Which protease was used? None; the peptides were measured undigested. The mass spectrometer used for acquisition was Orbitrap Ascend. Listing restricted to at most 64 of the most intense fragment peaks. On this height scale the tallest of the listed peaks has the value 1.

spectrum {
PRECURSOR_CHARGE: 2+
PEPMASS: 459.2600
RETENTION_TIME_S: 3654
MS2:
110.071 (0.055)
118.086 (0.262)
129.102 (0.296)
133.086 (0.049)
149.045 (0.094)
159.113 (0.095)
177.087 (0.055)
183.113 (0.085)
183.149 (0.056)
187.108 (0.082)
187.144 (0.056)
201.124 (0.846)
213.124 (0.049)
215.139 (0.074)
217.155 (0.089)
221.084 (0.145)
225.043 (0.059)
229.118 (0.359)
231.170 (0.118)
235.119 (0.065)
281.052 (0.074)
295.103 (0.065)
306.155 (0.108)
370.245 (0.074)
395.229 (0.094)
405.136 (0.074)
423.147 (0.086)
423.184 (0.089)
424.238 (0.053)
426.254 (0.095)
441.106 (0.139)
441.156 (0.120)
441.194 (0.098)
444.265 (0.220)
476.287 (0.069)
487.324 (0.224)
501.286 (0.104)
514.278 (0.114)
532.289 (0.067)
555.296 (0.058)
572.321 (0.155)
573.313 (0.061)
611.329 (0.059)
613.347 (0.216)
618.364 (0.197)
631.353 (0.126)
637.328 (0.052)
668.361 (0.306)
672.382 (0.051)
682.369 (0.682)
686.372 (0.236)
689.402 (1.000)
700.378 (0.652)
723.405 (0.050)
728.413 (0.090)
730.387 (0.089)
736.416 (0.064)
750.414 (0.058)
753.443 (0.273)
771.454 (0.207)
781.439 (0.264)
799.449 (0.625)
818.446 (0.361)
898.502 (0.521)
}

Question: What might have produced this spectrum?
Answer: VEAMKLGAV
Reliability: 0.99
Alternative assignments: none

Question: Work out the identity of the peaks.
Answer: 118.086 -> y1, 201.124 -> a2, 229.118 -> b2, 370.245 -> KLGA internal, 444.265 -> AMKL internal, 487.324 -> y5, 618.364 -> y6, 689.402 -> y7, 818.446 -> y8
Probable second peptide in the scan: APHPPLSVV, 2+, precursor 458.77. Ions: 217.155 -> y2, 306.155 -> b3, 613.347 -> b6, 700.378 -> b7, 799.449 -> b8